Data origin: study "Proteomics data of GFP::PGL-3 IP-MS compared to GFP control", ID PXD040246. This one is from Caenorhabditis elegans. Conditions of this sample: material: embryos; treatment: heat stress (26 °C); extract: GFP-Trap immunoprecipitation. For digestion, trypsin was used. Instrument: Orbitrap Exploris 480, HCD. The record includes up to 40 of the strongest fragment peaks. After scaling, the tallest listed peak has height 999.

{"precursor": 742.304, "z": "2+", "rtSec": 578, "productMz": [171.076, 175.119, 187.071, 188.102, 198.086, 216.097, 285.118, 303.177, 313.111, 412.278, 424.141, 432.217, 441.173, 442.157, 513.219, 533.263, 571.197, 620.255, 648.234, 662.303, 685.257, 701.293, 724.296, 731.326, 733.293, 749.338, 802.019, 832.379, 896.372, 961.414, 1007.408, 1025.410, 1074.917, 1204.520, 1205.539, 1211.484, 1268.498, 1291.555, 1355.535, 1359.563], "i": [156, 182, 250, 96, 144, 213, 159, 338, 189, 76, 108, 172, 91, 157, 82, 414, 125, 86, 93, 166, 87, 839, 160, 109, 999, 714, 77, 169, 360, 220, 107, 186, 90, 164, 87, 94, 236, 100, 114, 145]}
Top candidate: QSGGEEM(ox)SETEQR 99%
Modified residues: oxidation on M7 | Monoisotopic mass: 1482.5893 Da | Explained intensity: 71% | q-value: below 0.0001 | Protein match: Acetyl-CoA hydrolase (CELE_ZK1320.9, Q09657) | Species: Caenorhabditis elegans | Order not fixed by the main ion series: G4-E5
Identified fragments: 175.12 (y1), 187.07 (internal GE), 188.10 (a2), 198.09 (b2-H2O), 216.10 (b2), 303.18 (y2), 313.11 (b4-NH3), 432.22 (y3), 441.17 (b5-H2O), 442.16 (b5-NH3), 513.22 (y8^2), 533.26 (y4), 571.20 (b6-NH3), 662.30 (y5), 731.33 (y6-H2O), 733.29 (p-H2O^2), 749.34 (y6), 832.38 (y7-CH4SO), 896.37 (y7), 961.41 (y8-CH4SO), 1007.41 (y8-H2O), 1025.41 (y8), 1211.48 (y10), 1268.50 (y11), 1355.54 (y12)